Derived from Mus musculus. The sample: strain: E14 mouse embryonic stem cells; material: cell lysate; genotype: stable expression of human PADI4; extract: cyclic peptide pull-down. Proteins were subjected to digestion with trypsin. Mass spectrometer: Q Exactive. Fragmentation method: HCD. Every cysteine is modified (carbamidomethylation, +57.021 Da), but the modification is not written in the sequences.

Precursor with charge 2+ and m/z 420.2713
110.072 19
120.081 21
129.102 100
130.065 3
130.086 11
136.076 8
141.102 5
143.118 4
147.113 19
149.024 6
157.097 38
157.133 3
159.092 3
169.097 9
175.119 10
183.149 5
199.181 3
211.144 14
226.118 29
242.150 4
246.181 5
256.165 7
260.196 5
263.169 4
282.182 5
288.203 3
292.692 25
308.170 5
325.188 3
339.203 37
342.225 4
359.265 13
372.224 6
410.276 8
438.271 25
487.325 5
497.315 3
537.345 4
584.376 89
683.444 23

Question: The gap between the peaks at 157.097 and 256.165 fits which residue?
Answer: The peaks are 99.068 apart, matching valine (V) with residue mass 99.068.

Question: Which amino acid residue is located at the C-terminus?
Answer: Lysine, K.

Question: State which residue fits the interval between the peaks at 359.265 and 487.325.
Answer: That is a gap of 128.060, so it matches glutamine (Q) (residue mass 128.059).

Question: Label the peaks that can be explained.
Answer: y1 = 147.113; y2 = 246.181; y3 = 359.265; y4 = 487.325; y5 = 584.376; y5^2 = 292.692; y6 = 683.444; y6^2 = 342.225; b2 = 157.097; b3 = 256.165; y1-NH3 = 130.086; a2 = 129.102; int. PQ = 226.118; int. QL = 242.150; int. VPQ = 325.188; int. PQL = 339.203; int. VPQL = 438.271

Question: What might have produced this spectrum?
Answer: GVVPQLVK
Match confidence: 99%

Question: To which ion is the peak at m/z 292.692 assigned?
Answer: m/z 292.692 corresponds to y5^2, i.e. the last 5 residues (PQLVK), charge 2+.